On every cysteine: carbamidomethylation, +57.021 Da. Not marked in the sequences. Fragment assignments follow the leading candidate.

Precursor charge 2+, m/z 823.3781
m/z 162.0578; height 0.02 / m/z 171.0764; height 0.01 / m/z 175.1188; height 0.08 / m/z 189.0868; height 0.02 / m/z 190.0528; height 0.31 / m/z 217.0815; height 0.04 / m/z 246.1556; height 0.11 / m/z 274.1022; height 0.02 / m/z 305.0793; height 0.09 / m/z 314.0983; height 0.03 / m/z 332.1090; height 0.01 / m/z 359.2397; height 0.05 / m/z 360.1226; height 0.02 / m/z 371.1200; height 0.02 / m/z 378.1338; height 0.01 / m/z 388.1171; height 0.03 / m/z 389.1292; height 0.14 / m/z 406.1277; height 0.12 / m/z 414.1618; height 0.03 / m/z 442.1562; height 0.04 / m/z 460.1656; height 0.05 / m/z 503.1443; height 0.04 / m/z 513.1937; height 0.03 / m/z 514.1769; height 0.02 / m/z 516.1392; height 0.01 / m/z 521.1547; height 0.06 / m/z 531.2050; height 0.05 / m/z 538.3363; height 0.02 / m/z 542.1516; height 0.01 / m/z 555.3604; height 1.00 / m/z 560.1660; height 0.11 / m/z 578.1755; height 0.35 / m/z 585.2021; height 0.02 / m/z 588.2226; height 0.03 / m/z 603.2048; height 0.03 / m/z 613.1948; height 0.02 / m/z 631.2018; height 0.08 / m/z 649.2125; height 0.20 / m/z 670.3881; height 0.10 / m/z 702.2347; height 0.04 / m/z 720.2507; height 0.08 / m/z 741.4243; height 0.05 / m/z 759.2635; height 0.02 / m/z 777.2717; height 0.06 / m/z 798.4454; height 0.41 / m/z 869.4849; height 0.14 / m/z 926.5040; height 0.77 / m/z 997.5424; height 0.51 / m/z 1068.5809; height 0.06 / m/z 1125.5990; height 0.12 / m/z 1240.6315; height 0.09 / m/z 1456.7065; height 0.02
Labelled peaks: 175.1188 is y1, 246.1556 is y2, 359.2397 is y3, 555.3604 is y5, 670.3881 is y6, 741.4243 is y7, 798.4454 is y8, 869.4849 is y9, 926.5040 is y10, 997.5424 is y11, 1068.5809 is y12, 1125.5990 is y13, 1240.6315 is y14, 1456.7065 is y16, 190.0528 is b1, 305.0793 is b2, 406.1277 is b3, 521.1547 is b4, 578.1755 is b5, 649.2125 is b6, 720.2507 is b7, 777.2717 is b8, 538.3363 is y5-NH3, 388.1171 is b3-H2O, 503.1443 is b4-H2O, 514.1769 is b5-CH4SO, 560.1660 is b5-H2O, 631.2018 is b6-H2O, 702.2347 is b7-H2O, 759.2635 is b8-H2O, 162.0578 is a1, 378.1338 is a3, 189.0868 is int. DT-CO, 217.0815 is int. DT, 274.1022 is int. TDG, 314.0983 is int. DTD-H2O, 332.1090 is int. DTD, 389.1292 is int. DTDG
Best candidate: (+42.01)-M(+15.99)DTDGAAGAGADPVIAR (0.99)
Modified residues: acetylation on the N-terminus and oxidation on M1
Chemical formula: C66H108N20O27S
Share of listed intensity explained: 93%
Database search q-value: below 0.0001
Protein: Importin N-terminal domain-containing protein (SMACR_03497, A0A8S8ZF36)

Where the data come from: Material from Sordaria macrospora was analysed. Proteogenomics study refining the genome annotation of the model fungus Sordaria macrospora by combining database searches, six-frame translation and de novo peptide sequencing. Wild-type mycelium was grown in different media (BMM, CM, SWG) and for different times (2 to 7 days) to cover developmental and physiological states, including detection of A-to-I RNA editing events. Conditions of this sample: strain: R19027 (wild type); genotype: wild type; genome: PRJNA391581; material: mycelium; time: 7 days; medium: BMM liquid medium; method: trypsin digestion, pH 8. Protease for the digest: trypsin.